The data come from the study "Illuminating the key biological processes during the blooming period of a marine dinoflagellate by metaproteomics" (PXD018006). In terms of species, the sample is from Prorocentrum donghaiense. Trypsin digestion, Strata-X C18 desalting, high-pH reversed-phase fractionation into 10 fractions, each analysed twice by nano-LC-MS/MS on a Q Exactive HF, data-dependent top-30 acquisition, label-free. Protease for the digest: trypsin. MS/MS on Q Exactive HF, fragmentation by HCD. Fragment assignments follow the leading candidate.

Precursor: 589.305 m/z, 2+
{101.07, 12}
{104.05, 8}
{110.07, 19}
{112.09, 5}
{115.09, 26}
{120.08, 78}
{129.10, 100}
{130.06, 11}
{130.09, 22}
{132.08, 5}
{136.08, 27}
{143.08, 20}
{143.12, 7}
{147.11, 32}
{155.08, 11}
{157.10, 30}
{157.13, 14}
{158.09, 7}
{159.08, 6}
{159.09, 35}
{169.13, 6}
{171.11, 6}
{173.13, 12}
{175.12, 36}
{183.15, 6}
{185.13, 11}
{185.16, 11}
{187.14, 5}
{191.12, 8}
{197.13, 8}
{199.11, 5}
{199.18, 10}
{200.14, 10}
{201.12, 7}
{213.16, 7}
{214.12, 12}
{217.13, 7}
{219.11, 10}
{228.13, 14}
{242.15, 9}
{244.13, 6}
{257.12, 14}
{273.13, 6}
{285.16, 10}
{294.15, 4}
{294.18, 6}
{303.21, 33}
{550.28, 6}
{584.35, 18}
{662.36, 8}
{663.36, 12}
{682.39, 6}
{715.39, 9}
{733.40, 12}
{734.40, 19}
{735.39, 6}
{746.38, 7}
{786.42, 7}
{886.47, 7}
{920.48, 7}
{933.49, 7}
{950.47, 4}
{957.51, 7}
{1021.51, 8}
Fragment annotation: 147.11 y1, 294.15 y2, 746.38 y6, 950.47 y8, 1021.51 y9, 157.10 b1, 228.13 b2, 285.16 b3, 130.09 y1-NH3, 682.39 y6-CH4SO, 886.47 y8-CH4SO, 957.51 y9-CH4SO, 129.10 a1, 200.14 a2, 104.05 imm. M, 110.07 imm. H, 120.08 imm. F
Suggested sequence: (+43.01)-IAGFTTHLM(+15.99)K [85%]; none of these [15%]
Modifications: carbamylation on the N-terminus and oxidation on M9 | Elemental formula: C52H84N14O15S | Theoretical neutral mass: 1176.5961 Da | Share of listed intensity explained: 40% | Cleavages seen: 6 of 9 | Order not fixed by the main ion series: T5-L8